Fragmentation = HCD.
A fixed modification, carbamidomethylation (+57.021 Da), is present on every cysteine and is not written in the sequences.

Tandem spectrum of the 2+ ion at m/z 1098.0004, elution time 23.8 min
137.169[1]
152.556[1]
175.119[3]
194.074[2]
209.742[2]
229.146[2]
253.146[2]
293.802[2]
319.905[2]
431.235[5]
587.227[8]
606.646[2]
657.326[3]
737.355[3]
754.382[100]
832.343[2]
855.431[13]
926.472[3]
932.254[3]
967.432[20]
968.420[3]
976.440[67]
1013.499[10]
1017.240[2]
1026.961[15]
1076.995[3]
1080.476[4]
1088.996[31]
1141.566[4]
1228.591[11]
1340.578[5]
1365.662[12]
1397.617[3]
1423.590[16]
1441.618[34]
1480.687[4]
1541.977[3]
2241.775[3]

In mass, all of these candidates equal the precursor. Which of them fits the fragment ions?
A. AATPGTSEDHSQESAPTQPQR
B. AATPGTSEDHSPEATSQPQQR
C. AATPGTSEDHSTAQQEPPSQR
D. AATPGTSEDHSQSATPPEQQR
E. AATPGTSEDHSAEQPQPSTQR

The answer is D. In terms of matched b and y ions, the counts are 8 for A, 8 for B, 7 for C, 15 for D and 7 for E.

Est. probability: 0.99
Fragment matches:
754.382,y6
976.440,y18 2+
1441.618,b15
1088.996,prec-H2O 2+
967.432,y18-H2O 2+
1423.590,b15-H2O
1026.961,y19 2+
855.431,y7
1365.662,y12
1228.591,y11
1013.499,y9
587.227,int(PGTSED)
1340.578,b14
431.235,y3
1480.687,y13
1141.566,y10
926.472,y8
737.355,y6-NH3
657.326,y5
175.119,y1